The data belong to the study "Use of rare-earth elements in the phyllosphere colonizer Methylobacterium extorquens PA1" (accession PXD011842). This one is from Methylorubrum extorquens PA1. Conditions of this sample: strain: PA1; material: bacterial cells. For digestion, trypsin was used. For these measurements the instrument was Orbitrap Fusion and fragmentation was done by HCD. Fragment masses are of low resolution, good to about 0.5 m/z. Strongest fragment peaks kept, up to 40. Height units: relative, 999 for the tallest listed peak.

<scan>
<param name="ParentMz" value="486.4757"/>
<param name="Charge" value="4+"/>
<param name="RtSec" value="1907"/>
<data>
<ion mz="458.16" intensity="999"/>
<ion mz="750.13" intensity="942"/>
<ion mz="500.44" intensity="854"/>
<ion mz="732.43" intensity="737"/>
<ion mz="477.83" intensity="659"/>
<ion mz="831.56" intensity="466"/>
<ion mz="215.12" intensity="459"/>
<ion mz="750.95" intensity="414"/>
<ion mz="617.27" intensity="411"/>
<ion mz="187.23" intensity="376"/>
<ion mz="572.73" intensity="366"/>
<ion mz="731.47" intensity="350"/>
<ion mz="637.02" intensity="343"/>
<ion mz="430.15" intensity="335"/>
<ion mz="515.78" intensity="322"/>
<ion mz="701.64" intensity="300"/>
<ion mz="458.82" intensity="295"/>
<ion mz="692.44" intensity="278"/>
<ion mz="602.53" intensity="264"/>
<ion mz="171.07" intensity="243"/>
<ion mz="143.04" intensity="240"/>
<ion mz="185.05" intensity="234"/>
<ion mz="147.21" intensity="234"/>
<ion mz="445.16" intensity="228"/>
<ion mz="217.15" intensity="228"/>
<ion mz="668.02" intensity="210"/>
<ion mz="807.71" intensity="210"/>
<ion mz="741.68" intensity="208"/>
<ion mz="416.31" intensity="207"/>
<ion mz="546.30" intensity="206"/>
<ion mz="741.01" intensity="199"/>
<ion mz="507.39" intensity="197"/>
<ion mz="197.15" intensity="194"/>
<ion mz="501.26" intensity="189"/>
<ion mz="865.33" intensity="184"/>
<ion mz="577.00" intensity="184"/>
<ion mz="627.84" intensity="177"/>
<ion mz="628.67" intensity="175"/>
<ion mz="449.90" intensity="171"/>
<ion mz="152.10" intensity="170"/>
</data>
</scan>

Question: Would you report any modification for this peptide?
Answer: Yes, list carbamidomethylation on C10.

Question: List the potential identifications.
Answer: LTDDPEEIDC[Carbamidomethyl]RHDSIK (confidence 0.99)

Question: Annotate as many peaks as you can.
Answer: y1 +K = 147.21 | y8++ = 515.78 | y9++ +I = 572.73 | y10++ +E = 637.02 | y11++ +E = 701.64 | y12++ +P = 750.13 | y12+++ = 500.44 | y13++ +D = 807.71 | y14++ +D = 865.33 | y14+++ = 577.00 | b2 +LT = 215.12 | b4 +DD = 445.16 | y10-H2O++ = 627.84 | y11-H2O++ = 692.44 | b2-H2O = 197.15 | b12-H2O++ = 732.43 | a2 = 187.23 | y12-H2O++ or b12++ = 741.01

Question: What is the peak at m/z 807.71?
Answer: Peak at m/z 807.71, assigned y13++: the last 13 residues (DPEEIDCRHDSIK), charge 2+.

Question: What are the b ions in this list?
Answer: b2 and b4.

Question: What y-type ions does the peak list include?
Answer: y1, y8, y9, y10, y11, y12, y13 and y14.

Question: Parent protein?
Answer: PhnA protein (BK022_20770, A0A1S1P5M4), residues 74 to 89 (other genes whose proteins hold it: 1).